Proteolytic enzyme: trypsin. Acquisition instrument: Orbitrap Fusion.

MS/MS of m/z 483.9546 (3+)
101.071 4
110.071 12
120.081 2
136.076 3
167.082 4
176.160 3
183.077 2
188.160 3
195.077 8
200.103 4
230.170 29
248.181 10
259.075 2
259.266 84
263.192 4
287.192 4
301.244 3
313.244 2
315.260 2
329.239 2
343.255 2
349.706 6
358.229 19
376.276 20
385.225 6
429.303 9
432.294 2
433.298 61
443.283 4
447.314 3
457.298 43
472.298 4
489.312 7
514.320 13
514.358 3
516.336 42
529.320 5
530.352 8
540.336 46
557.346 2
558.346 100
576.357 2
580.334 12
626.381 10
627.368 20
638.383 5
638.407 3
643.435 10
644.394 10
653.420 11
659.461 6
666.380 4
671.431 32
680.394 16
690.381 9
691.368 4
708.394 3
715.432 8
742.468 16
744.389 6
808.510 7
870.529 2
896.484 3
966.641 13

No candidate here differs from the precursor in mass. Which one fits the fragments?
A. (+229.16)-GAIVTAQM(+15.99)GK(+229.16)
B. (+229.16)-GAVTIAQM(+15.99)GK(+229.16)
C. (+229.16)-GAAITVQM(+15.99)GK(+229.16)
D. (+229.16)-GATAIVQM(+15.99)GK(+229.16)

B, i.e. (+229.16)-GAVTIAQM(+15.99)GK(+229.16). Matched b and y ions: 9 for A, 11 for B, 8 for C and 8 for D.

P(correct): 99%
Matched peaks:
376.28: y1 +K(+229.16)
433.30: y2 +G
580.33: y3 +M(+15.99)
708.39: y4 +Q
287.19: b1 +(+229.16)-G
358.23: b2 +A
457.30: b3 +V
558.35: b4 +T
671.43: b5 +I
742.47: b6 +A
870.53: b7 +Q
516.34: y3-CH4SO
644.39: y4-CH4SO
690.38: y4-H2O
691.37: y4-NH3
715.43: y5-CH4SO
540.34: b4-H2O
653.42: b5-H2O
429.30: a3
530.35: a4
643.44: a5
200.10: int(AQ)
101.07: imm Q
230.17: tag ion